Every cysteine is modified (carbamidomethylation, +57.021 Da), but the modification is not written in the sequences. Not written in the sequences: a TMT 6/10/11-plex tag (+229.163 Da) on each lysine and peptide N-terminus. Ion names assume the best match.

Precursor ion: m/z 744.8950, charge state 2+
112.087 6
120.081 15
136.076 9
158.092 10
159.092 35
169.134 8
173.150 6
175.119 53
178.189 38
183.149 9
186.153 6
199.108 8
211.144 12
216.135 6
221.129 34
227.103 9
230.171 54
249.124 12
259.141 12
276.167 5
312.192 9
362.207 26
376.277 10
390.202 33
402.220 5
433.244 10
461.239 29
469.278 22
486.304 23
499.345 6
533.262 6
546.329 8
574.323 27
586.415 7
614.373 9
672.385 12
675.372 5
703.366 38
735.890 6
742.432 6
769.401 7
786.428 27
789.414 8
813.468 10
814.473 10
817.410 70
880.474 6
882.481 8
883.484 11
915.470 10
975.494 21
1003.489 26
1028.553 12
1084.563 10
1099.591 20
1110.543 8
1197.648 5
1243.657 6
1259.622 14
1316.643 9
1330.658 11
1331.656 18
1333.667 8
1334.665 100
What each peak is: 175.119 -> y1 +R, 276.167 -> y2 +T, 486.304 -> y4 +PL, 672.385 -> y5 +W, 786.428 -> y6 +N, 915.470 -> y7 +E, 1028.553 -> y8 +L, 1099.591 -> y9 +A, 390.202 -> b1 +C, 461.239 -> b2 +A, 574.323 -> b3 +L, 703.366 -> b4 +E, 817.410 -> b5 +N, 1003.489 -> b6 +W, 158.092 -> y1-NH3, 259.141 -> y2-NH3, 469.278 -> y4-NH3, 769.401 -> y6-NH3, 362.207 -> a1, 433.244 -> a2, 546.329 -> a3, 675.372 -> a4, 789.414 -> a5, 975.494 -> a6, 735.890 -> parent-H2O²⁺, 183.149 -> PL-CO internal, 211.144 -> PL internal, 312.192 -> PLT internal, 112.087 -> imm R-NH3, 159.092 -> imm W, 230.171 -> intact tag
Plausible peptides:
  CALENWPLTR, high
Chemical formula: C63[13C]4H106N17[15N]O18S
Matched intensity: 60%
Cleavages seen: 8 of 9
Protein match: Somatomedin-B and thrombospondin type-1 domain-containing protein (SBSPON, Q8IVN8)
Residues: 181-190
Cleavage: one end was not made by the enzyme

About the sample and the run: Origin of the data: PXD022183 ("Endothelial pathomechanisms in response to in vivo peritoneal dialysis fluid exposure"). Species sampled: Homo sapiens. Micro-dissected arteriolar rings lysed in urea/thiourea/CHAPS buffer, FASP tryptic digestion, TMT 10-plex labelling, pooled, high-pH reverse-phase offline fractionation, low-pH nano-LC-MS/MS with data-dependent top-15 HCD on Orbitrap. The sample was digested using trypsin. Recorded with HCD fragmentation (instrument: Q Exactive).